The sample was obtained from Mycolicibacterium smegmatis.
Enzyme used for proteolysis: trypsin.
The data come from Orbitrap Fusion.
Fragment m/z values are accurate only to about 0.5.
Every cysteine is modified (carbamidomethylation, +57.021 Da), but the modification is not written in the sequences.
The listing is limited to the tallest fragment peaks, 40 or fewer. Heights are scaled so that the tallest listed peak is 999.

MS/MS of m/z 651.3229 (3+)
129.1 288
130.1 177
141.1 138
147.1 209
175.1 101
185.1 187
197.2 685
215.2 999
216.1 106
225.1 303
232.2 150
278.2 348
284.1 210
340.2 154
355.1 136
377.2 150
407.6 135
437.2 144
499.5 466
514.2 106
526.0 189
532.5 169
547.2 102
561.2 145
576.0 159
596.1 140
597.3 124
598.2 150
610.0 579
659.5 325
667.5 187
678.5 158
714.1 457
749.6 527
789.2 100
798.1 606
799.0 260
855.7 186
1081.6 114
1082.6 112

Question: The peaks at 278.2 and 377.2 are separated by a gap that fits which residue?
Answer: The difference is 99.0, which corresponds to valine (V), residue mass 99.1.

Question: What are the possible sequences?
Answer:
1) EIDPAANEDVRVEHVMK, 0.99

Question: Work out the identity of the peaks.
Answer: a2 = 215.2, y14(2+) = 798.1, y13(2+) = 749.6, y8(2+) = 499.5, y12(2+) = 714.1, y2 = 278.2, b2-18 = 225.1, y1-18 = 129.1, y1 = 147.1, b14(3+) or b5 = 526.0, y15(2+) = 855.7, y14(3+) = 532.5, y11(2+) = 678.5, b3-18 = 340.2, y3 = 377.2, b4-18 = 437.2, y4 = 514.2

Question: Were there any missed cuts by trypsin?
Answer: 1 left uncut: after R11.

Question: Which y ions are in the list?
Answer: y1, y2, y3, y4, y8, y11, y12, y13, y14 and y15.

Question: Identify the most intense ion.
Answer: The signal at m/z 215.2 is annotated a2: the first 2 residues (EI), charge 1+, minus CO.

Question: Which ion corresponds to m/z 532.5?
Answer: m/z 532.5 corresponds to y14(3+), i.e. the last 14 residues (PAANEDVRVEHVMK), charge 3+.